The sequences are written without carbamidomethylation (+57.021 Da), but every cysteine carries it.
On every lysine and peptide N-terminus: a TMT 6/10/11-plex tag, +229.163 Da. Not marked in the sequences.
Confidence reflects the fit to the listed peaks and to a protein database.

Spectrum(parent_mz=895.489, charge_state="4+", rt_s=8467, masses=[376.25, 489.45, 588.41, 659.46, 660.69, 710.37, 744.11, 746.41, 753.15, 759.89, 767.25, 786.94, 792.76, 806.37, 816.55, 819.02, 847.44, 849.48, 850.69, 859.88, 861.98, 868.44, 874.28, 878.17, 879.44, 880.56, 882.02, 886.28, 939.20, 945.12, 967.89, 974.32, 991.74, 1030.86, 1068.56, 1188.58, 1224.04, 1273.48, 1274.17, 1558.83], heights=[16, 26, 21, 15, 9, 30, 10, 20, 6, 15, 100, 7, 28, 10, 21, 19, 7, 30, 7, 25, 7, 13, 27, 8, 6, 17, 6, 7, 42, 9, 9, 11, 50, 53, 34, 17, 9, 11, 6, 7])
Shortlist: {"KGEQM[+15.9949]NSAVLPEM[+15.9949]ENQVAVSSLSAVIK": "90%"}
Modifications: oxidation on M5 and oxidation on M13; Monoisotopic mass: 3577.9304 Da; Intensity explained: 34%; Bonds covered: 10 of 26; Order not shown by the fragments: K1-V9, P11-V17, S20-L22
Fragment matches: y1+ = 376.25 | y2+ = 489.45 | y3+ = 588.41 | y4+ = 659.46 | b9++ = 710.37 | y5+ = 746.41 | b10++ = 767.25 | b17++ = 1188.58 | b18++ = 1224.04 | b19++ = 1273.48

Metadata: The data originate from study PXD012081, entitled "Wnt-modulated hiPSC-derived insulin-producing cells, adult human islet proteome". Sample species: Homo sapiens. Experimental condition: run type: fraction series; material: hiPSC-derived pancreatic endocrine cells and adult pancreatic islets (mixed in TMT pool); extract: basic pH reversed-phase peptide fraction. Digestion: trypsin. Setup: Orbitrap Fusion, CID. Fragments were measured at unit resolution, so match them within 0.5 m/z.